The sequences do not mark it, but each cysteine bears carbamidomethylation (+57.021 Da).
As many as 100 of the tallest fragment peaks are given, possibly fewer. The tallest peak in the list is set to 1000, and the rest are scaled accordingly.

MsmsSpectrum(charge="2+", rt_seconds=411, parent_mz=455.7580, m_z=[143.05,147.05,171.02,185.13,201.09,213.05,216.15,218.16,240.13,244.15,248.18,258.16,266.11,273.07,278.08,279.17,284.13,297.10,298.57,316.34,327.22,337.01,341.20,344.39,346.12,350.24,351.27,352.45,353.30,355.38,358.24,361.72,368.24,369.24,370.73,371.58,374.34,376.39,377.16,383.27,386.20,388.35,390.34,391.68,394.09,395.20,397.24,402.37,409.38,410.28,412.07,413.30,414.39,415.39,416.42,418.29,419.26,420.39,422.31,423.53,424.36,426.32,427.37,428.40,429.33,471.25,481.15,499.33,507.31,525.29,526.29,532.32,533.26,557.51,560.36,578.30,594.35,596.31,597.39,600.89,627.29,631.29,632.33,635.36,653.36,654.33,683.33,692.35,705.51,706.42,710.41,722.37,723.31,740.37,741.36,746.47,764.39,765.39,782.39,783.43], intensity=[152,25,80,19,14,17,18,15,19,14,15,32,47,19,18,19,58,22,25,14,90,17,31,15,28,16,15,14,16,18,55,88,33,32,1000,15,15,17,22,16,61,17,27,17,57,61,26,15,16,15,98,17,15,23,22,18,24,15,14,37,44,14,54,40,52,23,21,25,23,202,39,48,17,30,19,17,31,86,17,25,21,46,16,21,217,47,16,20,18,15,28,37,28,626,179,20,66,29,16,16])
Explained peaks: 147.05 -> y_1 +K | 284.13 -> y_2 +H | 412.07 -> y_3 +Q | 525.29 -> y_4 +I | 596.31 -> y_5 +A | 653.36 -> y_6 +G | 327.22 -> y_6^2+ | 740.37 -> y_7 +S | 370.73 -> y_7^2+ | 171.02 -> b_2 +GI | 258.16 -> b_3 +S | 386.20 -> b_5 +GA | 499.33 -> b_6 +I | 627.29 -> b_7 +Q | 764.39 -> b_8 +H | 266.11 -> y_2-H2O | 395.20 -> y_3-NH3 | 507.31 -> y_4-H2O | 635.36 -> y_6-H2O | 722.37 -> y_7-H2O | 361.72 -> y_7-H2O^2+ | 297.10 -> b_4-H2O | 368.24 -> b_5-H2O | 481.15 -> b_6-H2O | 143.05 -> a_2 | 471.25 -> a_6 | 526.29 -> y_4 isotope | 597.39 -> y_5 isotope | 654.33 -> y_6 isotope | 741.36 -> y_7 isotope | 765.39 -> b_8 isotope
Call: GISGAIQHK
Confidence in the match: near certain, 99%
Modified residues: none; Chemical formula: C39H67N13O12; Theoretical neutral mass: 909.5032 Da; Bond coverage: 7 of 8; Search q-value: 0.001; Stretches of unproven order: G1-I2

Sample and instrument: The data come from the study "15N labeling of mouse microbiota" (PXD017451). Protease: trypsin. Mass spectrometer LTQ Orbitrap Elite, fragmentation CID. Fragment tolerance: 0.5 m/z.